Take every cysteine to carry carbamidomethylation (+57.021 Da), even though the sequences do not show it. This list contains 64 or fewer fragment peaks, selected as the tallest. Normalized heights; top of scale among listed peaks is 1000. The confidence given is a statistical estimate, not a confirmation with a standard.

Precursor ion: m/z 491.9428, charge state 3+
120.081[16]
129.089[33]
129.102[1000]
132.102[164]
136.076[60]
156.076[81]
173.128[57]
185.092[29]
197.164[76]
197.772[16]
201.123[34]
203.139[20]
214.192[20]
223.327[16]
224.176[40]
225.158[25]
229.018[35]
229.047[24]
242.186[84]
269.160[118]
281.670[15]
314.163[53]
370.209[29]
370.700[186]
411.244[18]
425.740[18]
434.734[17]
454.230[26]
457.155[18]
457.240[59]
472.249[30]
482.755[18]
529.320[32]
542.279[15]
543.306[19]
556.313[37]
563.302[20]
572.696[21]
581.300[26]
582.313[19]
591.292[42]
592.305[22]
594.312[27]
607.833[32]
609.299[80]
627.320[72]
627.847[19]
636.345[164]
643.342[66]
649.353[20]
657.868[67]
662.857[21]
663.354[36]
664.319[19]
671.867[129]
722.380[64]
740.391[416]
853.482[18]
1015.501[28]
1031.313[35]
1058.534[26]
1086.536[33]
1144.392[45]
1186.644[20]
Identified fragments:
ion	m/z
y1 +L	132.10
y2 +A	203.14
b2²⁺ +KK	129.10
b9²⁺	543.31
b10²⁺ +E	607.83
b11²⁺ +G	636.35
b12²⁺ +A	671.87
b12-H2O²⁺	662.86
b12-NH3²⁺	663.35
internal AQWR	542.28
Interpretation: KKSAQWRTVEGAL 90%
Bonds covered: 5 of 12
Measured neutral mass: 1472.807 Da
Order not fixed by the main ion series: S3-V9
Likely interfering peptide: KIPSVSTHI, charge 2, m/z 491.29; its peaks: b2 242.19, y2 269.16, y3 370.21, y4 457.24, y6 643.34, y7 740.39, y8 853.48

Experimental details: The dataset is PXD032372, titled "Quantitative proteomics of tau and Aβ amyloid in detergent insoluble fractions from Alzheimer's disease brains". Species of origin: Homo sapiens. Sample details: material: frontal cortex; clinical group: Alzheimer's disease. The peptides come from proteins digested with Lys-N. The instrument in this experiment was Orbitrap Eclipse; ions were fragmented by HCD.